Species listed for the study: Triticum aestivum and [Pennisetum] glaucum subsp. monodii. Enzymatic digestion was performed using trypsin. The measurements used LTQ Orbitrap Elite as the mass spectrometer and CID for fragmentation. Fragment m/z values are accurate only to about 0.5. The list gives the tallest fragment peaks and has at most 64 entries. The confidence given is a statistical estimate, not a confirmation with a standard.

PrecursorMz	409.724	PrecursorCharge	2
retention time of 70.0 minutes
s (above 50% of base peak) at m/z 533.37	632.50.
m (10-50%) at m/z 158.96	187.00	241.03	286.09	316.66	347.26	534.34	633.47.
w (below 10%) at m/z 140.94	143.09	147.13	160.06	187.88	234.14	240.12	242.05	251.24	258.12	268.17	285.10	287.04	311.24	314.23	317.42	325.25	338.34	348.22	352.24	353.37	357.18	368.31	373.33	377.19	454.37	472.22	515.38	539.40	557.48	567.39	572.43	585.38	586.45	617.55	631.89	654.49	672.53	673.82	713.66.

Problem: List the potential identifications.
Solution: DAVWLSK - 99%

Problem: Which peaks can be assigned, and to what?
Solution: y1 (147.13); b2 (187.00); y2 (234.14); a3 (258.12); b3-H2O (268.17); b3 (286.09); y5++ (316.66); y3 (347.26); y6++ (352.24); b4-H2O (454.37); b4 (472.22); y4 (533.37); y4 iso1 (534.34); b5-H2O (567.39); b5 (585.38); b5 iso1 (586.45); y5 (632.50); y5 iso1 (633.47); b6 (672.53)